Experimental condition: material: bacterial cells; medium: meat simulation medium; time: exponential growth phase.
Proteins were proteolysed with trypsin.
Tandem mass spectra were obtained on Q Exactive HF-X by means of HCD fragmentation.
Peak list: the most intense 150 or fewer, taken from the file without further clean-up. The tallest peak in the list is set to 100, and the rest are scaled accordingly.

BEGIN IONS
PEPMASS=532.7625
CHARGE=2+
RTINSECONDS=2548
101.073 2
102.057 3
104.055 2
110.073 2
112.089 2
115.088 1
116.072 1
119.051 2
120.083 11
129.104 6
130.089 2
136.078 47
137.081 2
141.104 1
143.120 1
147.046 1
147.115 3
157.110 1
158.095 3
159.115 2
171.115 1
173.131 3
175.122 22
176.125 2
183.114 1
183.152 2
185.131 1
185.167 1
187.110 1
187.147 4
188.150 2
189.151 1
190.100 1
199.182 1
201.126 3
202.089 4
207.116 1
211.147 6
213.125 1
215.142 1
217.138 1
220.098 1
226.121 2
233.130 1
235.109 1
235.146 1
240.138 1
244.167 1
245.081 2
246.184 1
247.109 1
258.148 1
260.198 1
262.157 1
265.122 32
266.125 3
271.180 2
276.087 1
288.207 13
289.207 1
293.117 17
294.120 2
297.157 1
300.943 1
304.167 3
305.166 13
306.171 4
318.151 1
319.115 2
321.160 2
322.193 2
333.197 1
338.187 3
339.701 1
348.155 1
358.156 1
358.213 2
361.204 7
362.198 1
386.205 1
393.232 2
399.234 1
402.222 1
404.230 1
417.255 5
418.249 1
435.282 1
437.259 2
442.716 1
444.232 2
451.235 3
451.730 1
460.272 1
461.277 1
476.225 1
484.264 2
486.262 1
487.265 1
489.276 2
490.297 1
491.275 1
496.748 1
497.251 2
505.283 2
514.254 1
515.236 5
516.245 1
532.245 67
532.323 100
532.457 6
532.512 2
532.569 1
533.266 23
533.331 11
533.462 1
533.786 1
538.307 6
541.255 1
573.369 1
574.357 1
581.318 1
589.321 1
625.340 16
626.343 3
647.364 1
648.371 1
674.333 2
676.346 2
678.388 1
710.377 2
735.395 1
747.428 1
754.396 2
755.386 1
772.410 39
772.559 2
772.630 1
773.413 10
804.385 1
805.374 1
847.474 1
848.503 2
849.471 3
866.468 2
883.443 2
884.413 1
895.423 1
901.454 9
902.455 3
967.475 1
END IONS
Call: YEFSTVYR (99%)
PTMs: none
Formula: C50H69N11O15
Theoretical neutral mass: 1063.4975 Da
Precursor mass error: +12.2 ppm
Intensity explained: 39%
Bonds covered: 7 of 7
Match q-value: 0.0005
Species: Brochothrix thermosphacta
Neutral mass: 1063.510 Da
Order taken from the database: none
Annotated peaks: y1 = 175.12 | y2 = 338.19 | y3 = 437.26 | y4 = 538.31 | y5 = 625.34 | y6 = 772.41 | y7 = 901.45 | y7++ = 451.24 | b2 = 293.12 | y1-H2O = 157.11 | y1-NH3 = 158.10 | y2-NH3 = 321.16 | y5-H2O++ = 304.17 | y6-H2O = 754.40 | y6-NH3 = 755.39 | y7-H2O = 883.44 | y7-NH3++ = 442.72 | a2 = 265.12 | int TV-CO = 173.13 | int TV-H2O = 183.11 | int TV = 201.13 | int FS-CO = 207.12 | int FS = 235.11 | Imm-E = 102.06 | Imm-R-NH3 = 112.09 | Imm-F = 120.08 | Imm-Y = 136.08 | Imm-Y isotope = 137.08 | y1 isotope = 176.13 | a2 isotope = 266.13 | b2 isotope = 294.12 | y5 isotope = 626.34 | y6 isotope = 773.41 | y7 isotope = 902.46